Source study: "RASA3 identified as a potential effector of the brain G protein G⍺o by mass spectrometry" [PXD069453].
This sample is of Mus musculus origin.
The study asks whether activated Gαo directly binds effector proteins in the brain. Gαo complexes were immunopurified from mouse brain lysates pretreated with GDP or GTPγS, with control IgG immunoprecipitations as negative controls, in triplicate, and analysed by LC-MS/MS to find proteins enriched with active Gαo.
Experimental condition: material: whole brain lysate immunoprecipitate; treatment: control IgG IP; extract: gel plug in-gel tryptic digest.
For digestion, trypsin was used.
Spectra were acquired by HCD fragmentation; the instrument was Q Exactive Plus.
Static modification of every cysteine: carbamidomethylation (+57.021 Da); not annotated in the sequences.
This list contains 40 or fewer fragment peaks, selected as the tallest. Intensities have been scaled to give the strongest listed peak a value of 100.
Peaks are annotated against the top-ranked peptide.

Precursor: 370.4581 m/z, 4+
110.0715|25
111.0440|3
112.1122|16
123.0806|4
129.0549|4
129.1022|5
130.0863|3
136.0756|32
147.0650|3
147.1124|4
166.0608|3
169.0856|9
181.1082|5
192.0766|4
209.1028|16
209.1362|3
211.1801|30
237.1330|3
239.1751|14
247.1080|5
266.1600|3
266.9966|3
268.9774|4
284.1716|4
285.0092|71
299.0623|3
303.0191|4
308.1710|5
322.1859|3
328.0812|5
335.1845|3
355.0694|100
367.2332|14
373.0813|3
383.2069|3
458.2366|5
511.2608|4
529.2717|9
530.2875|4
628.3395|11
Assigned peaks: 147.1124 is y1 +K; 284.1716 is y2 +H; 458.2366 is y4 +SS; 529.2717 is y5 +A; 628.3395 is y6 +V; 383.2069 is y7(2+) +H; 239.1751 is b2 +(+26)-VI; 367.2332 is b3 +Q; 129.1022 is y1-H2O; 130.0863 is y1-NH3; 266.1600 is y2-H2O; 511.2608 is y5-H2O; 211.1801 is a2; 308.1710 is internal-AHV; 322.1859 is internal-LAH; 110.0715 is H immonium; 136.0756 is Y immonium
Plausible peptides:
  (+26)-VIQYLAHVASSHK, fairly confident
Modified residues: an acetaldehyde adduct on the N-terminus
Precursor error: -0.6 ppm
Matched intensity: 38%